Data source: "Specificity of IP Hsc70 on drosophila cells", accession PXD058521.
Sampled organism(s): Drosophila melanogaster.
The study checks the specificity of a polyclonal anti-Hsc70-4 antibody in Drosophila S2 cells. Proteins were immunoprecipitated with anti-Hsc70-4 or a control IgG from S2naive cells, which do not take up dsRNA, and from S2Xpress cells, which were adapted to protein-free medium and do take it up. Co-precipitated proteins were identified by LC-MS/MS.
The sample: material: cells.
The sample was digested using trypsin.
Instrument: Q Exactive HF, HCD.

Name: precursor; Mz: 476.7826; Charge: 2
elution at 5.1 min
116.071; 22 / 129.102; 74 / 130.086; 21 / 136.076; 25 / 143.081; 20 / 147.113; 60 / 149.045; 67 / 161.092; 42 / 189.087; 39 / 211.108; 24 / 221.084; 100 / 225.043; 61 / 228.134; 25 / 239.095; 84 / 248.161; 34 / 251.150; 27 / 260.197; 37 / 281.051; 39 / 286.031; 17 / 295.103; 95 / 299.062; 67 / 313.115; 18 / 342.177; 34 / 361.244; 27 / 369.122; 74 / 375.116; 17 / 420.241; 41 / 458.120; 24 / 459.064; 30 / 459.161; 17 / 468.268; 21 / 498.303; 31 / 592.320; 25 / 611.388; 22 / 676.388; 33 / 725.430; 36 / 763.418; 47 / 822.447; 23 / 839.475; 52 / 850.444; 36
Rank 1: LNNLHLTK (prob. 0.99)
Mods: none
Share of listed intensity explained: 35%
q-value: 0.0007
Order taken from the database: none
Peak annotations:
y1-H2O: 129.102
y1-NH3: 130.086
y1: 147.113
b2-NH3: 211.108
b2: 228.134
y2: 248.161
b3: 342.177
y3: 361.244
y7²⁺: 420.241
prec-NH3²⁺: 468.268
y4: 498.303
b5: 592.320
y5: 611.388
y6: 725.430
y7-NH3: 822.447
y7: 839.475